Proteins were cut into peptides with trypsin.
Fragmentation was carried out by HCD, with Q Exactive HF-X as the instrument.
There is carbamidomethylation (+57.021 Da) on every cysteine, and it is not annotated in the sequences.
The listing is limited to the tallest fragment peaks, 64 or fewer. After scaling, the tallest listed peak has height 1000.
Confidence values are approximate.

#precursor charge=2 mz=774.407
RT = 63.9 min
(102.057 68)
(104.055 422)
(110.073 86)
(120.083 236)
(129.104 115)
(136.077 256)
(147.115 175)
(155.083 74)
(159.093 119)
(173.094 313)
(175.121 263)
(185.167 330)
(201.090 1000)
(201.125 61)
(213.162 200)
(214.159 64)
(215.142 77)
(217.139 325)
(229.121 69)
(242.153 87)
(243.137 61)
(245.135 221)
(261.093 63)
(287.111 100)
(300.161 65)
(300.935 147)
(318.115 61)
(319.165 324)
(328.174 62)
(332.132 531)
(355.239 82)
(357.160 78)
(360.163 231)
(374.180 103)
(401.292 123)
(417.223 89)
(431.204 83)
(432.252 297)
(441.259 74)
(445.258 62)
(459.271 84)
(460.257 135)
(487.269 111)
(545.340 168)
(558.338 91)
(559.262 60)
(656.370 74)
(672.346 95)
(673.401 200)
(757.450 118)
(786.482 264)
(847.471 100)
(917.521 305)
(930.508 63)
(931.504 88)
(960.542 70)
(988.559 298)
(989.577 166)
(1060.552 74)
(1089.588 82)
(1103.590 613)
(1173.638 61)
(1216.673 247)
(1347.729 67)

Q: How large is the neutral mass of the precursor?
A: It is 1546.799 Da, since (m/z − 1.00728) × 2 gives that value.

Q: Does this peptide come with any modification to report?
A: None to report.

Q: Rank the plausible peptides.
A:
1. AEMLDAMIQIIGDK	0.99

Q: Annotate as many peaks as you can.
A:
102.057 immonium E
104.055 immonium M
129.104 y1-H2O
147.115 y1
173.094 a2
201.090 b2
201.125 internal LD-CO
214.159 internal IQ-CO
217.139 internal ML-CO
229.121 internal LD
242.153 internal IQ
245.135 internal ML
261.093 internal EM
300.161 internal LDA
318.115 internal DAM
319.165 y3
332.132 b3
355.239 internal IQI
360.163 internal MLD
374.180 internal EML
431.204 internal MLDA
432.252 y4
459.271 y8++
545.340 y5
656.370 y6-NH3
673.401 y6
786.482 y7
917.521 y8
988.559 y9
1103.590 y10
1216.673 y11
1347.729 y12

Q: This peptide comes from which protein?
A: Transcriptional regulator CtsR (RAK27_12120, A0AAW9JRM4, Carnobacterium maltaromaticum), residues 79 to 92.

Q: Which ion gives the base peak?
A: Ion: b2. m/z: 201.090. Corresponds to the first 2 residues (AE), charge 1+.

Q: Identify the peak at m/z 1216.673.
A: m/z: 1216.673 | Ion: y11 | Description: the last 11 residues (LDAMIQIIGDK), charge 1+